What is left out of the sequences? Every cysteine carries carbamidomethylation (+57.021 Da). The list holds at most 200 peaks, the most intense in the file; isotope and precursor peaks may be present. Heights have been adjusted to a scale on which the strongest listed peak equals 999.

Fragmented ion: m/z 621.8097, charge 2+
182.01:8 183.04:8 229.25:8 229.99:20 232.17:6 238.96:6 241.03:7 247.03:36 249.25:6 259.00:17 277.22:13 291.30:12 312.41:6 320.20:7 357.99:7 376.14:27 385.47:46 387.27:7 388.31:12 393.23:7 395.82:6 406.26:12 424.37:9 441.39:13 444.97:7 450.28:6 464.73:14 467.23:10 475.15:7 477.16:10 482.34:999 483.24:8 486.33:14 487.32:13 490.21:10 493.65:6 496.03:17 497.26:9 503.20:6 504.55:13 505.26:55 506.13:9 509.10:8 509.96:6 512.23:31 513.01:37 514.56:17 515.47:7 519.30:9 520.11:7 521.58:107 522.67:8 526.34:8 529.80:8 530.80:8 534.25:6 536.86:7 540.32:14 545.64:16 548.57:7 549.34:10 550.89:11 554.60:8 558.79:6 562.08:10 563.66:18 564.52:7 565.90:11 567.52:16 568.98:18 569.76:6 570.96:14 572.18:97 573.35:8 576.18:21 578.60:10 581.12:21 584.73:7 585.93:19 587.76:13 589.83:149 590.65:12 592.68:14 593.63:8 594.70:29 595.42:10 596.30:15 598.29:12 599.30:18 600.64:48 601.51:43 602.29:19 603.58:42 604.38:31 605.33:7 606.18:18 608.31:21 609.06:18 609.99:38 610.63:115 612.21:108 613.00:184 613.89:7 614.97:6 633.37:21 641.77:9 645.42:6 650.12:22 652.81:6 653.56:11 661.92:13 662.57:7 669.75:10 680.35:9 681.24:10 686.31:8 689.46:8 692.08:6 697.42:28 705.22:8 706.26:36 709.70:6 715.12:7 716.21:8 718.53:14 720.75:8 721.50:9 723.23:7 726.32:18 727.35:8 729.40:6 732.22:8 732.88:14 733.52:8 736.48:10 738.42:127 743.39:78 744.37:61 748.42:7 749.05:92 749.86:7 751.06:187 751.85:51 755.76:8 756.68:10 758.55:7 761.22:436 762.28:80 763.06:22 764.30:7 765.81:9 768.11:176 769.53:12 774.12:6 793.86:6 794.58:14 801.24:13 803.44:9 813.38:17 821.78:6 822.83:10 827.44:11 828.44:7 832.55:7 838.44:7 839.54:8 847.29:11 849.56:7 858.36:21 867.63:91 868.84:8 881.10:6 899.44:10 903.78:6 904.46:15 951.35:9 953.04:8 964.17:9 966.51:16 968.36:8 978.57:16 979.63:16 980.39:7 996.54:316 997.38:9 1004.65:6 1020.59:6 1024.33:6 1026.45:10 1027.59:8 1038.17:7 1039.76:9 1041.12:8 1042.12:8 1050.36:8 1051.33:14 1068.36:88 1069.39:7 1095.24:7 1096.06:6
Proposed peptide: VM[Oxidation]EEQQPPLR, probability 99%
Mods: oxidation on M2
Chemical formula: C52H87N15O18S
Theoretical neutral mass: 1241.6074 Da
Bonds covered: 8 of 9
From protein: Phenylalanine--tRNA ligase alpha subunit (pheS, A0A1F2PGA1)
Precursor neutral mass: 1241.605 Da
Order taken from the database: P8-L9
Marked peaks: b2 247.03 | b3 376.14 | y3 385.47 | y4 482.34 | y4 13C 483.24 | b4 505.26 | b4 13C 506.13 | y9^2+ 572.18 | y5 610.63 | precursor-18^2+ 613.00 | b5 633.37 | y6 738.42 | b6-18 743.39 | b6 761.22 | b6 13C 762.28 | b7 858.36 | y7 867.63 | y8 996.54 | y8 13C 997.38 | b9 1068.36 | b9 13C 1069.39

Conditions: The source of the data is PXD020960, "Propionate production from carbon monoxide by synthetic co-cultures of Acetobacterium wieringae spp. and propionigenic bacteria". The study's record names Acetobacterium wieringae and Anaerotignum neopropionicum DSM 3847. Recorded for this sample: strain: Acetobacterium wieringae strain JM + Anaerotignum neopropionicum DSM 3847; material: cell pellet; treatment: carbon monoxide with 20 mM acetate; medium: basal medium with 1 mM formate, 0.1 g/L yeast extract, 20 mM acetate, CO/N2/CO2 (50:30:20) headspace; time: day 15; extract: SDS lysate, in-gel trypsin digest; fraction: gel slice 1. Digestion of the proteins employed trypsin. Fragmentation was carried out by CID, with LTQ Orbitrap as the instrument. Fragment m/z values are accurate only to about 0.5.